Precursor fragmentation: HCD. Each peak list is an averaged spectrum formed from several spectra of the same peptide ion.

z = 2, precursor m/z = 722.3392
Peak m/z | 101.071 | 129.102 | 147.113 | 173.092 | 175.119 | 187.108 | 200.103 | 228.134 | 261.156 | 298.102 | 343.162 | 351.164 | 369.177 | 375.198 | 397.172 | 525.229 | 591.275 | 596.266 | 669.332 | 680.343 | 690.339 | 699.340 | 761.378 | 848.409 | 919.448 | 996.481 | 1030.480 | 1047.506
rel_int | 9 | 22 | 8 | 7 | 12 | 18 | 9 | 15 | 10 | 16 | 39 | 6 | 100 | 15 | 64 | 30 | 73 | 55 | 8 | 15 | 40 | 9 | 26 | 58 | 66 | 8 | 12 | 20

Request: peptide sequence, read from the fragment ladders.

The precursor sits at m/z 722.3392 with charge 2+, so the neutral mass is 1442.664 Da.

Series: y; read from: C-terminus; start: water plus a proton (19.018):
y1 147.113: +128.095 = K
y2 261.156: +114.043 = N
y3 375.198: +114.042 = N
y5 591.275: +216.077 = possibly C + L/I, or D + T, or E + S (order not shown)
y6 690.339: +99.064 = V
y7 761.378: +71.039 = A
y8 848.409: +87.031 = S
y9 919.448: +71.039 = A
y10 1047.506: +128.058 = Q
Subtract the last y ion from the whole peptide (MH+): 396.17 = a gap, left open

b-ion series, N-terminus onward, starting at 1.007 (a proton):
b ion 298.102: +297.095 = a gap, left open
b ion 397.172: +99.070 = V
b ion 525.229: +128.057 = Q
b ion 596.266: +71.037 = A

So far the sequence reads {297.095}VQASAV{216.077}NNK, with masses in place of the unread parts.

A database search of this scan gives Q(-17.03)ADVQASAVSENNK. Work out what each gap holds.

Q(-17.03)AD accounts for the 297.095 gap (calc. 297.096).
SE accounts for the 216.077 gap (calc. 216.075).
Total: 1442.664 Da calculated, 1442.664 Da from the precursor.

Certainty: 99%
Annotated peaks: 101.07 (imm(Q)) | 129.10 (y1-H2O) | 147.11 (y1) | 187.11 (internal VS) | 200.10 (internal QA) | 228.13 (internal VQ) | 261.16 (y2) | 298.10 (b3) | 343.16 (internal DVQ) | 369.18 (a4) | 375.20 (y3) | 397.17 (b4) | 525.23 (b5) | 591.28 (y5) | 596.27 (b6) | 690.34 (y6) | 761.38 (y7) | 848.41 (y8) | 919.45 (y9) | 1030.48 (y10-NH3) | 1047.51 (y10)